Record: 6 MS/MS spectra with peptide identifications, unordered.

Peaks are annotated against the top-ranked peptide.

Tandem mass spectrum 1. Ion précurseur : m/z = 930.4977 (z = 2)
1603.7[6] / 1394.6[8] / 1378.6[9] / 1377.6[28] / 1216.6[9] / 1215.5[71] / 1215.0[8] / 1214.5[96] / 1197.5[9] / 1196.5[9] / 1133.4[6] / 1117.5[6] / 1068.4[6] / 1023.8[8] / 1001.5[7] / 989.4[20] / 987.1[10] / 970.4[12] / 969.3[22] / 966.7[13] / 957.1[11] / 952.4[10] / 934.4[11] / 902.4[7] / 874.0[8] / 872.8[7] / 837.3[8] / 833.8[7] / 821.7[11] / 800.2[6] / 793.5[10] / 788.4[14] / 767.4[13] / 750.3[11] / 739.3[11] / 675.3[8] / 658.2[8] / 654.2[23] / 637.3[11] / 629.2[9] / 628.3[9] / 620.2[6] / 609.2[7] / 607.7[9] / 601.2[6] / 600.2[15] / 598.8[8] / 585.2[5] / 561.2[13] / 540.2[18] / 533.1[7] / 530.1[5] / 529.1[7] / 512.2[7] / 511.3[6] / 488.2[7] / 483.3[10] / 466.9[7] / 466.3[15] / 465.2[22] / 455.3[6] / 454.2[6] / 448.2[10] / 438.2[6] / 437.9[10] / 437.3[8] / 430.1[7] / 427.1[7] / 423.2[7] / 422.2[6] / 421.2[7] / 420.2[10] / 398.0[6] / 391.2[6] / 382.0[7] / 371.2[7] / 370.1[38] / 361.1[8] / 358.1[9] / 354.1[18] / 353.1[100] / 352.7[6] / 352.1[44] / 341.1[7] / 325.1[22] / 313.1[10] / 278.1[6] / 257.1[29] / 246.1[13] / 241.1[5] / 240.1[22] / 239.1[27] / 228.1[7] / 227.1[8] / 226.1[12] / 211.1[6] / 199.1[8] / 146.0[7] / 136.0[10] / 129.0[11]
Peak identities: y2 +VK = 246.1, y3 +D = 361.1, y4 +S = 448.2, y5 +I = 561.2, y6 +N = 675.3, y7 +L = 788.4, y8 +N = 902.4, y9 +S = 989.4, y10 +Q = 1117.5, y11 +P = 1214.5, y11++ = 607.7, y12 +Y = 1377.6, y14 +LL = 1603.7, b2 +QQ = 257.1, b3 +L = 370.1, b4 +L = 483.3, y1-H2O = 129.0, y4-H2O = 430.1, y6-NH3 = 658.2, y11-H2O = 1196.5, y14-H2O++ = 793.5, b2-H2O = 239.1, b3-H2O = 352.1, b3-NH3 = 353.1, b4-H2O = 465.2, b5-H2O = 628.3, b5-NH3 = 629.2, b12-H2O = 1394.6, a4 = 455.3, Y immonium = 136.0, b3-NH3 iso1 = 354.1, b3 iso1 = 371.2, y12 iso1 = 1378.6
Peptide candidates:
1) QQLLYPQSNLNISDVK, probability 99%
Monoisotopic mass: 1858.9789 Da
Mass error: +1.1 ppm
Backbone bonds with an ion: 13 of 15
From protein: ABC transporter related (Tery_0331, Q119L9)

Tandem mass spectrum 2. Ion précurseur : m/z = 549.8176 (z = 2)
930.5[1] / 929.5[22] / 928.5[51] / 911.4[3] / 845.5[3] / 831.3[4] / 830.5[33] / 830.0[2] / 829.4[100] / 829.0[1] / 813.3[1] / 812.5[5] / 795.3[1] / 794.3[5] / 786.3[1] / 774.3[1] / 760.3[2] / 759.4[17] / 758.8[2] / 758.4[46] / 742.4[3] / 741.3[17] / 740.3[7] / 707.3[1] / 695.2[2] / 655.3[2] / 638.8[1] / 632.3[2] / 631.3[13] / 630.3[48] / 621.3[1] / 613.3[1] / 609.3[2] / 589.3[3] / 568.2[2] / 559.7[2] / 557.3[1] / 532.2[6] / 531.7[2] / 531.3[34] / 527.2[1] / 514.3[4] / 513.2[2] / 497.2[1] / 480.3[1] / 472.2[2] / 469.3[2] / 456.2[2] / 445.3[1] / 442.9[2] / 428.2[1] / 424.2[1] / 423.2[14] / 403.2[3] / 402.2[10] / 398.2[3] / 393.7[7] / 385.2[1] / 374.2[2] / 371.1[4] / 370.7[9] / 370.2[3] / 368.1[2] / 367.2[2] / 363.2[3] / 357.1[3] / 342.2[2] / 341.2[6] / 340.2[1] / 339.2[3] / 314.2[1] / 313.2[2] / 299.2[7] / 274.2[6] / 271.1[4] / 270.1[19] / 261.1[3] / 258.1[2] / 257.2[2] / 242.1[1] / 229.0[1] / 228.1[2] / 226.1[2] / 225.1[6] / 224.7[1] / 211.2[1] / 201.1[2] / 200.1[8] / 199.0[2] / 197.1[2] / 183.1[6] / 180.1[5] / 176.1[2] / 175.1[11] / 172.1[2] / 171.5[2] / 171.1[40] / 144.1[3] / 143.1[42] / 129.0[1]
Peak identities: y1 +R = 175.1, y2 +V = 274.2, y3 +Q = 402.2, y4 +E = 531.3, y5 +V = 630.3, y6 +Q = 758.4, y7 +A = 829.4, y8 +V = 928.5, b2 +AV = 171.1, b3 +V = 270.1, b4 +A = 341.2, b5 +Q = 469.3, y2-NH3 = 257.2, y6-H2O = 740.3, y6-NH3 = 741.3, y6-H2O++ = 370.7, y7-NH3 = 812.5, y8-NH3 = 911.4, a2 = 143.1, a4 = 313.2, y3 iso1 = 403.2, y5 iso1 = 631.3, y6-NH3 iso1 = 742.4, y7-NH3 iso1 = 813.3, y8 iso1 = 929.5
Peptide candidates:
1) AVVAQVEQVR, probability 99%
Monoisotopic mass: 1097.6193 Da
Mass error: +1.2 ppm
Backbone bonds with an ion: 8 of 9
From protein: Peptidase M16C associated (Tery_1179, Q116N7)

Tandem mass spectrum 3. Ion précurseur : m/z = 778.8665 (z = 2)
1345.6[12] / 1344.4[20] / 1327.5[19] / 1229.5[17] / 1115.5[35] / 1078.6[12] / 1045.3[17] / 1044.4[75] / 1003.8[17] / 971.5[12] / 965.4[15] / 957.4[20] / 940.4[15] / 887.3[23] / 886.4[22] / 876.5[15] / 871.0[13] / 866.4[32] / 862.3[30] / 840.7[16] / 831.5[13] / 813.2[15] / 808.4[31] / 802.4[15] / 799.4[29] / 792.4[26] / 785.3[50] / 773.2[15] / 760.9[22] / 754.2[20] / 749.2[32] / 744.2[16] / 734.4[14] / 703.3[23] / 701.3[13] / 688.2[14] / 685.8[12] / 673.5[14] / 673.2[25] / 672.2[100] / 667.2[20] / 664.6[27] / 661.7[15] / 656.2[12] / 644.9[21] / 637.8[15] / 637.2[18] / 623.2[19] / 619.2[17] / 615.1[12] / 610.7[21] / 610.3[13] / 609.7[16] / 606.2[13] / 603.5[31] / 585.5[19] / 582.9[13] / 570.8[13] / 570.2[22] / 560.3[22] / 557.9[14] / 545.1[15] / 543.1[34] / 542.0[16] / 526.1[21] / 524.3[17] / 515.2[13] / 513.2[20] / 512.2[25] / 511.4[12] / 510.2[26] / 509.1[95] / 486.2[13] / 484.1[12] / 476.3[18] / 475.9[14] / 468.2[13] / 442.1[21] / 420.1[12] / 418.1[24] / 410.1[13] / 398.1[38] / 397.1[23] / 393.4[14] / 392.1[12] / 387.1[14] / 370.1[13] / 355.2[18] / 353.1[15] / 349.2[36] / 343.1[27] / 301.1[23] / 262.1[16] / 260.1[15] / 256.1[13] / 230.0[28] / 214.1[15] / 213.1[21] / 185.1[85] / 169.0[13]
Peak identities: y2 +DK = 262.1, y3 +S = 349.2, y4 +C[Carbamidomethyl] = 509.1, y5 +Y = 672.2, y6 +I = 785.3, y7 +T = 886.4, y8 +A = 957.4, y9 +S = 1044.4, y10 +A = 1115.5, y11 +N = 1229.5, y12 +D = 1344.4, b2 +VI = 213.1, b4 +DN = 442.1, b5 +A = 513.2, y8-NH3 = 940.4, a2 = 185.1, y4 iso1 = 510.2, y5 iso1 = 673.2, y9 iso1 = 1045.3, y12 iso1 = 1345.6
Peptide candidates:
1) VIDNASATIYC[Carbamidomethyl]SDK, probability 99%
Monoisotopic mass: 1555.7188 Da
Mass error: -0.2 ppm
Backbone bonds with an ion: 11 of 13
From protein: Tetratricopeptide repeat protein (Tery_0568, Q118Q9)

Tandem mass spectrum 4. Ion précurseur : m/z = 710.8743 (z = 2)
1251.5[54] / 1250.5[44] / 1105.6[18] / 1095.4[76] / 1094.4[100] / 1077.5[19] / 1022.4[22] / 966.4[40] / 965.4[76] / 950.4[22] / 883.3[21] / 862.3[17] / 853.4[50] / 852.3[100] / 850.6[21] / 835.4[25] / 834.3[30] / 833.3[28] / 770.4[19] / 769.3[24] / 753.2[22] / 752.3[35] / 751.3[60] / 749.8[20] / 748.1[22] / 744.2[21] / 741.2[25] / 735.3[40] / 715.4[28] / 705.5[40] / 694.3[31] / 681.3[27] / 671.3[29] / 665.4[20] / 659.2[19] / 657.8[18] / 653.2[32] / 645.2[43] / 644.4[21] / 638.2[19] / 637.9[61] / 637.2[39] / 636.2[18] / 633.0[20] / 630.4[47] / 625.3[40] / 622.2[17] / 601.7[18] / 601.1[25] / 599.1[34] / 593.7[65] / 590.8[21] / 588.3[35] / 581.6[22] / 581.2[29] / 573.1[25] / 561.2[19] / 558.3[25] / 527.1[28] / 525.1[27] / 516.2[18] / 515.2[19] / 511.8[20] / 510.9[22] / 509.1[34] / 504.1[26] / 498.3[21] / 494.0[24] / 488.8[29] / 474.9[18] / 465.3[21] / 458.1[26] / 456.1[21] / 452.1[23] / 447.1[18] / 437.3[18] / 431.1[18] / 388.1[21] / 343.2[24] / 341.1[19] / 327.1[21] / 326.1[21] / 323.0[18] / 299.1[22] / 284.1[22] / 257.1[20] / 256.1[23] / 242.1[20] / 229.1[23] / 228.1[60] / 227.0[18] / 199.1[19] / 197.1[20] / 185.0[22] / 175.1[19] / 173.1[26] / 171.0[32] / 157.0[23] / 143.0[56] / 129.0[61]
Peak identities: y1 +R = 175.1, y5 = 637.2, y6 +N = 751.3, y7 +T = 852.3, y8 +L = 965.4, y9 +E = 1094.4, y11 +GV = 1250.5, b2 +AV = 171.0, b3 +G = 228.1, b4 +V = 327.1, b5 +E = 456.1, y1-H2O = 157.0, y7-H2O = 834.3, y9-NH3 = 1077.5, a2 = 143.0, a4 = 299.1, y6 iso1 = 752.3, y7 iso1 = 853.4, y8 iso1 = 966.4, y9 iso1 = 1095.4
Peptide candidates:
1) AVGVELTNGEIYR, probability 99%
Monoisotopic mass: 1419.7358 Da
Mass error: -1.2 ppm
Backbone bonds with an ion: 8 of 12
From protein: prolycopene isomerase (Tery_2192, Q113A2)

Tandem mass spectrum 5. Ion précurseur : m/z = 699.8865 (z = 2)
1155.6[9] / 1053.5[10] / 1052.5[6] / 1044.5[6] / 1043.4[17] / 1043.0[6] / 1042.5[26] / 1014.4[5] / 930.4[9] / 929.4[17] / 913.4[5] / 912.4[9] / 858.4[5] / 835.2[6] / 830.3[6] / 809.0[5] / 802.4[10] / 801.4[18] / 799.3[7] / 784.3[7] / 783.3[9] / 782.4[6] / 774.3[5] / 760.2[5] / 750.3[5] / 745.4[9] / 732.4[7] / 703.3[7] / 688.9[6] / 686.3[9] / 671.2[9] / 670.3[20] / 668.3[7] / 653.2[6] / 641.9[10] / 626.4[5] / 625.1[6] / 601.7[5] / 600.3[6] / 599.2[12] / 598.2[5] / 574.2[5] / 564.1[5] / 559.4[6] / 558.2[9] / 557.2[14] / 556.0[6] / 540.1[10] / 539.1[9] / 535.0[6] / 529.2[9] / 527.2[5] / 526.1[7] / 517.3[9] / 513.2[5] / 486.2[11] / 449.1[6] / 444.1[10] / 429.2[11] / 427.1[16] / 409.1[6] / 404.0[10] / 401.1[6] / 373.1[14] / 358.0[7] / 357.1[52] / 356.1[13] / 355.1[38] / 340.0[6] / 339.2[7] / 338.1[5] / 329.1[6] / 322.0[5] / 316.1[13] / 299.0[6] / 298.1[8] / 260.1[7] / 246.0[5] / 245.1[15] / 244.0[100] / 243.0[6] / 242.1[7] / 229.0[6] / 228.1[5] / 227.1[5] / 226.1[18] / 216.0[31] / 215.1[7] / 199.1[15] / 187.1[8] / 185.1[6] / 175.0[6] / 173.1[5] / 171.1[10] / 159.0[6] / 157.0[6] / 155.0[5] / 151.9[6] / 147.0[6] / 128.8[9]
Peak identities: y1 +K = 147.0, y3 +EP = 373.1, y4 +L = 486.2, y5 +L = 599.2, y6 +A = 670.3, y7 +M = 801.4, y8 +Q = 929.4, y9 +L = 1042.5, b3 +NEI = 357.1, b5 +LQ = 598.2, b8 +MAL = 913.4, y3-H2O = 355.1, y8-NH3 = 912.4, b3-H2O = 339.2, b7-H2O = 782.4, b7-NH3 = 783.3, a2 = 216.0, a3 = 329.1, b2-H2O or y2-H2O = 226.1, y2 or b2 = 244.0, b10 or y10 = 1155.6, b3 iso1 = 358.0, y6 iso1 = 671.2, y7 iso1 = 802.4, y8 iso1 = 930.4
Peptide candidates:
1) NEILQMALLEPK, probability 99%
Monoisotopic mass: 1397.7588 Da
Mass error: -0.3 ppm
Backbone bonds with an ion: 8 of 11
From protein: FeS assembly ATPase SufC (Tery_4356, Q10WM6)

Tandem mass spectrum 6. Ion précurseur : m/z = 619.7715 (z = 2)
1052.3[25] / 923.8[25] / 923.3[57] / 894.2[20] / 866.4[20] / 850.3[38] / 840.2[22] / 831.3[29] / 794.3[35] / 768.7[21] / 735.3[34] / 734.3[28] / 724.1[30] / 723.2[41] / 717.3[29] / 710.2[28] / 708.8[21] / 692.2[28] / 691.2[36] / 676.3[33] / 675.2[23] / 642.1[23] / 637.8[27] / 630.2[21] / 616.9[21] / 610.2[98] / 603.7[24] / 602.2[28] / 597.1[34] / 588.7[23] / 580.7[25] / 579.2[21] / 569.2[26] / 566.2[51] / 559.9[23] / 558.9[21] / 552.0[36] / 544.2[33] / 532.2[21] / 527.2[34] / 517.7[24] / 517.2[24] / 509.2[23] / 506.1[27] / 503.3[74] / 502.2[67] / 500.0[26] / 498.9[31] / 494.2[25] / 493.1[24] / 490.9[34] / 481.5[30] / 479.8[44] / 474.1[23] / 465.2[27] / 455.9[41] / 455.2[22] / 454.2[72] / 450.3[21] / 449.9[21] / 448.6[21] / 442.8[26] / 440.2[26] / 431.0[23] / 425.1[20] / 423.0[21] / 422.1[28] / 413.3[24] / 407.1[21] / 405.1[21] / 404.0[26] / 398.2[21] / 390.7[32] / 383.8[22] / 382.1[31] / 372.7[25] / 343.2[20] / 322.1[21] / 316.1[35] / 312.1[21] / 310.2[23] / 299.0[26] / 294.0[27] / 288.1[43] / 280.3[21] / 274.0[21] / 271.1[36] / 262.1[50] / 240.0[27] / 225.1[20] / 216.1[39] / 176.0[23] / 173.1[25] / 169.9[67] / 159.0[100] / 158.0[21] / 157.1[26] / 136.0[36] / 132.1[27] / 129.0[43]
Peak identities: y2 +DK = 262.1, y3 +C[Carbamidomethyl] = 422.1, y4 +S = 509.2, y5 +T = 610.2, y6 +I = 723.2, y7 +A = 794.3, y8 +E = 923.3, y9 +E = 1052.3, y9++ = 527.2, b2 +WE = 316.1, y1-H2O = 129.0, a2 = 288.1
Peptide candidates:
1) WEEAITSC[Carbamidomethyl]DK, probability 99%
Monoisotopic mass: 1237.5285 Da
Mass error: -0.0 ppm
Backbone bonds with an ion: 8 of 9
From protein: Tetratricopeptide TPR_2 (Tery_2742, Q110Z8)

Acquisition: The sample was sourced from Trichodesmium erythraeum IMS101. Recorded for this sample: strain: IMS101. Proteolysis: trypsin. Instrument used: Orbitrap Fusion. Fragments were measured at unit resolution, so match them within 0.5 m/z.